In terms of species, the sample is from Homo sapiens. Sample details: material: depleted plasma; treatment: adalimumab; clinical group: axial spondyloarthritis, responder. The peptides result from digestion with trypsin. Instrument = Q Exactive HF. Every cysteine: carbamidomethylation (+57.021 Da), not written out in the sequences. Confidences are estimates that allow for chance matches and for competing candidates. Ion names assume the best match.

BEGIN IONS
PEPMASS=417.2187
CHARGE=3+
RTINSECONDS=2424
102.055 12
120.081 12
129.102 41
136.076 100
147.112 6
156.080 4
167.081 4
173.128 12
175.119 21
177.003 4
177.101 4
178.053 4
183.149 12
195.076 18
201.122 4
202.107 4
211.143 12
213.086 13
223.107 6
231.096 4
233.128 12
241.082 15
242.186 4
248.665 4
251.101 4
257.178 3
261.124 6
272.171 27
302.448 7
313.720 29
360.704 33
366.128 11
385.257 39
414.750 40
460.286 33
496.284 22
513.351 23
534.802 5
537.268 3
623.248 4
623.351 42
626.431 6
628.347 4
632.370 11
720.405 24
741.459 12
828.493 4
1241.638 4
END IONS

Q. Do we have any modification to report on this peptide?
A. Yes. Modification entry: deamidation on N5.

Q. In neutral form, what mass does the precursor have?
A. (m/z − 1.00728) × 3 = 1248.634 Da.

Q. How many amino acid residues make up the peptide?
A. 10 residues in total.

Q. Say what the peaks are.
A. 175.119 y1; 272.171 y2; 385.257 y3; 513.351 y4; 257.178 y4^2; 626.431 y5; 313.720 y5^2; 741.459 y6; 828.493 y7; 414.750 y7^2; 496.284 y8^2; 248.665 y4-NH3^2; 241.082 b2-H2O; 102.055 a1; 231.096 a2; 183.149 int LP-CO; 211.143 int LP; 223.107 int YS-CO; 242.186 int LK; 251.101 int YS; 366.128 int YSN(+0.98); 136.076 immonium Y

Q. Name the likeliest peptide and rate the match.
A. EEYSN(+0.98)LKLPR
Assignment confidence: 0.99
Alternatives: nothing close

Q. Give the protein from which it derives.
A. Attractin (ATRN, O75882), residues 332 to 341.

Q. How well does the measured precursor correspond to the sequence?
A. The theoretical m/z is 417.2189, which gives an error of -0.6 ppm.